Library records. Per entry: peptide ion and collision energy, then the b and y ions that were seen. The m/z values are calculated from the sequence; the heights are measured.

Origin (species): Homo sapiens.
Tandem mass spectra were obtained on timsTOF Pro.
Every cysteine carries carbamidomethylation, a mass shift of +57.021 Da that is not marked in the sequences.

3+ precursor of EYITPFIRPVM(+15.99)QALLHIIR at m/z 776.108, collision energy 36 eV
m_z:288.203 | height:26 | ion:y(2)
m_z:293.113 | height:100 | ion:b(2)
m_z:382.761 | height:29 | ion:y(6)(2+)
m_z:401.287 | height:19 | ion:y(3)
m_z:406.197 | height:30 | ion:b(3)
m_z:507.245 | height:20 | ion:b(4)
m_z:538.346 | height:26 | ion:y(4)
m_z:555.826 | height:13 | ion:y(9)(2+)
m_z:651.430 | height:65 | ion:y(5)
m_z:653.887 | height:24 | ion:y(11)(2+)
m_z:731.937 | height:27 | ion:y(12)(2+)
m_z:764.514 | height:26 | ion:y(6)
m_z:781.905 | height:32 | ion:b(13)(2+)
m_z:788.479 | height:47 | ion:y(13)(2+)
m_z:835.551 | height:28 | ion:y(7)
m_z:838.447 | height:34 | ion:b(14)(2+)
m_z:862.014 | height:47 | ion:y(14)(2+)
m_z:910.540 | height:61 | ion:y(15)(2+)
m_z:961.064 | height:73 | ion:y(16)(2+)
m_z:963.519 | height:23 | ion:b(16)(2+)
m_z:963.610 | height:28 | ion:y(8)
m_z:1017.606 | height:37 | ion:y(17)(2+)
m_z:1099.138 | height:23 | ion:y(18)(2+)

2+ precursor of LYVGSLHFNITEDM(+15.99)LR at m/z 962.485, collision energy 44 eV
m_z:277.155 | height:19 | ion:b(2)
m_z:520.277 | height:21 | ion:b(5)
m_z:550.265 | height:100 | ion:y(4)
m_z:770.420 | height:68 | ion:b(7)
m_z:780.356 | height:47 | ion:y(6)
m_z:917.488 | height:38 | ion:b(8)
m_z:1007.483 | height:77 | ion:y(8)
m_z:1154.551 | height:60 | ion:y(9)
m_z:1291.610 | height:60 | ion:y(10)

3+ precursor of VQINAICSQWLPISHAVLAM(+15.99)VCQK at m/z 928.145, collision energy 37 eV
m_z:228.134 | height:46 | ion:b(2)
m_z:341.218 | height:51 | ion:b(3)
m_z:455.261 | height:21 | ion:b(4)
m_z:526.298 | height:42 | ion:b(5)
m_z:630.315 | height:100 | ion:y(11)(2+)
m_z:639.382 | height:7 | ion:b(6)
m_z:735.384 | height:27 | ion:y(13)(2+)
m_z:752.343 | height:47 | ion:y(6)
m_z:791.926 | height:19 | ion:y(14)(2+)
m_z:865.427 | height:52 | ion:y(7)
m_z:948.995 | height:41 | ion:y(16)(2+)
m_z:959.504 | height:47 | ion:b(17)(2+)
m_z:964.495 | height:45 | ion:y(8)
m_z:992.511 | height:37 | ion:y(17)(2+)
m_z:1014.504 | height:24 | ion:b(9)
m_z:1051.564 | height:38 | ion:b(19)(2+)
m_z:1072.526 | height:22 | ion:y(18)(2+)
m_z:1125.082 | height:57 | ion:b(20)(2+)
m_z:1129.068 | height:42 | ion:y(19)(2+)
m_z:1164.587 | height:32 | ion:y(20)(2+)
m_z:1174.616 | height:43 | ion:b(21)(2+)
m_z:1221.608 | height:59 | ion:y(21)(2+)
m_z:1254.632 | height:7 | ion:b(22)(2+)
m_z:1278.150 | height:36 | ion:y(22)(2+)
m_z:1313.667 | height:7 | ion:b(11)
m_z:1372.708 | height:19 | ion:y(12)

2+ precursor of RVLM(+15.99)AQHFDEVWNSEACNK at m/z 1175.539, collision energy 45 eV
m_z:421.186 | height:80 | ion:y(3)
m_z:492.223 | height:100 | ion:y(4)
m_z:516.296 | height:75 | ion:b(4)
m_z:621.266 | height:67 | ion:y(5)
m_z:708.298 | height:76 | ion:y(6)
m_z:715.392 | height:95 | ion:b(6)
m_z:822.341 | height:29 | ion:y(7)
m_z:1114.546 | height:33 | ion:b(9)
m_z:1236.531 | height:32 | ion:y(10)
m_z:1243.589 | height:44 | ion:b(10)